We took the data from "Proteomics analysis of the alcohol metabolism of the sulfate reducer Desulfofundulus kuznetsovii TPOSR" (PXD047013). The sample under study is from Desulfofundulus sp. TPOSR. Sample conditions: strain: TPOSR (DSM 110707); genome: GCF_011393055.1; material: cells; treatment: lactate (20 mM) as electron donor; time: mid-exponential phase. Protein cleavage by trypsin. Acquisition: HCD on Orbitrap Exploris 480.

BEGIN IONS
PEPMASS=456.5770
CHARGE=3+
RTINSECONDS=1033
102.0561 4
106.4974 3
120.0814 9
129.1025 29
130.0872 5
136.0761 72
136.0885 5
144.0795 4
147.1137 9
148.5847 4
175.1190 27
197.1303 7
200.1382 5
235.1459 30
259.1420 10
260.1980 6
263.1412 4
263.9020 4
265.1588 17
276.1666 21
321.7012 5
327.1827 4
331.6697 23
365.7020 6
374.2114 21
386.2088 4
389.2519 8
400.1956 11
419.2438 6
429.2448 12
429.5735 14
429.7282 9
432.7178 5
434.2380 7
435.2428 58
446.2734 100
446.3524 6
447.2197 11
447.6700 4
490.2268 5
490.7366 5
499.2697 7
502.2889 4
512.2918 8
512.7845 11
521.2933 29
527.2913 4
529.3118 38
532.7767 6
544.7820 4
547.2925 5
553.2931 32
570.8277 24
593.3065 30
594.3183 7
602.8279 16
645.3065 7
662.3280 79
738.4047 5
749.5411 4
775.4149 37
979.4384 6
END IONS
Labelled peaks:
175.1190: y1 +R
276.1666: y2 +T
389.2519: y3 +I
446.2734: y4 +G
593.3065: y5 +M[Oxidation]
553.2931: y9++
602.8279: y10++ +V
263.1412: b2 +YV
419.2438: b3 +R
547.2925: b4 +Q
662.3280: b5 +D
331.6697: b5++
775.4149: b6 +L
259.1420: y2-NH3
429.2448: y4-NH3
529.3118: y5-CH4SO
521.2933: y9-CH4SO++
544.7820: y9-NH3++
570.8277: y10-CH4SO++
594.3183: y10-NH3++
645.3065: b5-NH3
235.1459: a2
435.2428: parent-CH4SO+++
400.1956: internal-RQD
136.0761: Y immonium
Best match: YVRQDLM[Oxidation]GITR
Assignment confidence: 99%
Modifications: oxidation on M7 | Formula: C58H98N18O18S | Monoisotopic mass: 1366.7027 Da | Mass error: +4.7 ppm | Explained intensity: 72% | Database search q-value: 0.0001 | Precursor neutral mass: 1366.709 Da | Order not fixed by the main ion series: none